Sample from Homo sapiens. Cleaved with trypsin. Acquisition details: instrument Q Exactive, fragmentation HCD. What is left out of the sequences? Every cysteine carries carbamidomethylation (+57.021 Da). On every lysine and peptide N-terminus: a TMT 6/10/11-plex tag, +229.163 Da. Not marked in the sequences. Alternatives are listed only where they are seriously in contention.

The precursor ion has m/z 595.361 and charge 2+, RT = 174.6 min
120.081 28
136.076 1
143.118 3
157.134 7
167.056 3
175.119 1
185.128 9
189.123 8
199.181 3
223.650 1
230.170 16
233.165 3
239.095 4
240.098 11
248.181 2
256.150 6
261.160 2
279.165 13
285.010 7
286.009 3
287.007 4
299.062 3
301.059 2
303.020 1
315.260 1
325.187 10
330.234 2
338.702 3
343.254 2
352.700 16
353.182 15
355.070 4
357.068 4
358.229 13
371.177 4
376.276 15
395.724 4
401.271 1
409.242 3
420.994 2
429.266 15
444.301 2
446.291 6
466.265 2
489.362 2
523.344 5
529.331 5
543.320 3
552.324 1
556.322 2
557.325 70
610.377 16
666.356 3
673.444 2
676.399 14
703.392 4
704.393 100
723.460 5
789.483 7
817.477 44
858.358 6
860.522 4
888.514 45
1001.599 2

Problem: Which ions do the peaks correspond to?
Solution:
b4+	704.39
b3+	557.33
b6+	888.51
b5+	817.48
F immonium	120.08
cleaved tag	230.17
b2+	429.27
a4+	676.40
b1+	358.23
internal-LA	185.13
y2+	189.12
internal-LA-CO	157.13
a5+	789.48
a3+	529.33
a6+	860.52
internal-FL-CO	233.17
internal-FL	261.16
b7+	1001.60
a1+	330.23
a2+	401.27

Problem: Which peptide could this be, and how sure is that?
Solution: {"QAQFLALAV": 0.99}

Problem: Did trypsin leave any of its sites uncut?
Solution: No missed cleavages.

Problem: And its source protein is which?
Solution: Neurobeachin (NBEA, Q8NFP9), residues 1559 to 1567; number of other genes with the same peptide: 1.

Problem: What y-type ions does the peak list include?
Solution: y2.

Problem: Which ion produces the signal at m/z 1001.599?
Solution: Ion: b7+. m/z: 1001.599. Corresponds to the first 7 residues (QAQFLAL), charge 1+.